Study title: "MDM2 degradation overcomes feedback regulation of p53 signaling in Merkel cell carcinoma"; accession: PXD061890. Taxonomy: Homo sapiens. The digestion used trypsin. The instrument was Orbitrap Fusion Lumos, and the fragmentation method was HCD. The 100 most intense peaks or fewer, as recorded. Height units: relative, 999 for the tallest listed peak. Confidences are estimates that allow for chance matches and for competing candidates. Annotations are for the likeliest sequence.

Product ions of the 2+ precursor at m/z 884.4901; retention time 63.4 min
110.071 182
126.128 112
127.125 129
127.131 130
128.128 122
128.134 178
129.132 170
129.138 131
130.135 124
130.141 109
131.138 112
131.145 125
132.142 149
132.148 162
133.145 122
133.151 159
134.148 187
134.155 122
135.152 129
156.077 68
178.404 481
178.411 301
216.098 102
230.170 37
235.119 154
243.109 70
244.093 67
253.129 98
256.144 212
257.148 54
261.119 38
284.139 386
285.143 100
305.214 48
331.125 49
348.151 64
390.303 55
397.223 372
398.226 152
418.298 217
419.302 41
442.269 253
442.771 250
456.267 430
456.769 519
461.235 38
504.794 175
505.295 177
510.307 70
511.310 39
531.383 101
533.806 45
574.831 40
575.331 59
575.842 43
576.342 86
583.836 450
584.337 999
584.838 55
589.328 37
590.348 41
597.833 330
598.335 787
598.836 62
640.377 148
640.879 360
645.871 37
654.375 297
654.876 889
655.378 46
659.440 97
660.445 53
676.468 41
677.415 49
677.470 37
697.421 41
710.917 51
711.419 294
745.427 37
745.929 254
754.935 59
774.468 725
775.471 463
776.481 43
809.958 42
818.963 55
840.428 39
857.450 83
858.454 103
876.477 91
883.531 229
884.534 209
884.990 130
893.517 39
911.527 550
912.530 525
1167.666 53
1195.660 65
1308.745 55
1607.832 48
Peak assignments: 261.119 y2+ +QN, 348.151 y3+ +S, 461.235 y4+ +L, 857.450 y7+ +PWL, 418.298 b1+ +[+304.2071]-L, 531.383 b2+ +L, 659.440 b3+ +Q, 774.468 b4+ +D, 911.527 b5+ +H, 504.794 b6++ +P, 597.833 b7++ +W, 654.375 b8++ +L, 710.917 b9++ +L, 243.109 y2-H2O+, 244.093 y2-NH3+, 331.125 y3-NH3+, 840.428 y7-NH3+, 893.517 b5-H2O+, 745.427 b10-H2O++, 390.303 a1+, 883.531 a5+, 397.223 int. PWL, 442.269 int. LLSQ, 510.307 int. PWLL, 110.071 Imm-H, 305.214 cleaved tag, 126.128 reporter ion, 127.125 reporter ion, 127.131 reporter ion, 128.128 reporter ion, 128.134 reporter ion, 129.132 reporter ion, 129.138 reporter ion, 130.135 reporter ion, 130.141 reporter ion, 131.138 reporter ion, 131.145 reporter ion, 132.142 reporter ion, 132.148 reporter ion, 133.145 reporter ion, 133.151 reporter ion, 134.148 reporter ion, 134.155 reporter ion, 135.152 reporter ion, 398.226 int. PWL isotope, 419.302 b1+ isotope, 505.295 b6++ isotope, 511.310 int. PWLL isotope, 660.445 b3+ isotope, 775.471 b4+ isotope, 776.481 b4+ 2nd isotope, 884.534 a5+ isotope, 912.530 b5+ isotope
Candidate sequences:
#1 [+304.2071]-LLQDHPWLLSQN - confident, 99%
Molecular formula: C75[13C]7H127N19[15N]2O22 | Monoisotopic mass: 1766.9640 Da | Precursor error: +0.9 ppm | Bonds covered: 10 of 11 | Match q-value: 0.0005 | Source protein: ATP-citrate synthase (ACLY, P53396) | Species: Homo sapiens | Termini: one end was not made by the enzyme